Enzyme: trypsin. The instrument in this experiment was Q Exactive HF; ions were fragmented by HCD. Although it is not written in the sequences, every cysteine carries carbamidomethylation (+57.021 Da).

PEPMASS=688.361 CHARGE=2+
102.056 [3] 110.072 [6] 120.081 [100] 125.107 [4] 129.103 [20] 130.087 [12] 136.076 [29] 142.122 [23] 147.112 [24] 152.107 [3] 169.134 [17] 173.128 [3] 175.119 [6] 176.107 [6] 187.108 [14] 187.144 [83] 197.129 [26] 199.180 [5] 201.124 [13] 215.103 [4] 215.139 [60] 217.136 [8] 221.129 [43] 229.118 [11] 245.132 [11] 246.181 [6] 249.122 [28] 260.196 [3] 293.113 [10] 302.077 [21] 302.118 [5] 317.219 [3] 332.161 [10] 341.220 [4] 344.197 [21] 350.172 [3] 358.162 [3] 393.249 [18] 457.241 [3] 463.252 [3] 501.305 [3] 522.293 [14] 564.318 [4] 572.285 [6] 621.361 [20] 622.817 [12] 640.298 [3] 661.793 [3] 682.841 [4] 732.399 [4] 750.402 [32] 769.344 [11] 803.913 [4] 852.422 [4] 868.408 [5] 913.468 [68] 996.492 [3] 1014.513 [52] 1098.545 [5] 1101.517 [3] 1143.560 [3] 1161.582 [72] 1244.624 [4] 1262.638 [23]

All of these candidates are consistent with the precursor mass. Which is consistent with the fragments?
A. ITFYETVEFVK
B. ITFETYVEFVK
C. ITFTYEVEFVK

Chosen: C (ITFTYEVEFVK). Matched b and y fragment ions: 9 for A, 9 for B and 13 for C.

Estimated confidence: high
Peak labels: [(102.056, "E immonium"), (120.081, "F immonium"), (129.103, "y1-H2O+"), (130.087, "y1-NH3+"), (136.076, "Y immonium"), (147.112, "y1+"), (187.144, "a2+"), (197.129, "b2-H2O+"), (201.124, "int EV-CO"), (215.139, "b2+"), (221.129, "int TF-CO"), (229.118, "int EV"), (246.181, "y2+"), (249.122, "int TF"), (293.113, "int YE"), (332.161, "int TFT-H2O"), (344.197, "b3-H2O+"), (350.172, "int TFT"), (358.162, "int EVE"), (393.249, "y3+"), (457.241, "y7++"), (463.252, "b4+"), (522.293, "y4+"), (572.285, "y9-H2O++"), (621.361, "y5+"), (622.817, "y10-H2O++"), (732.399, "y6-H2O+"), (750.402, "y6+"), (913.468, "y7+"), (1014.513, "y8+"), (1143.560, "y9-H2O+"), (1161.582, "y9+"), (1244.624, "y10-H2O+"), (1262.638, "y10+")]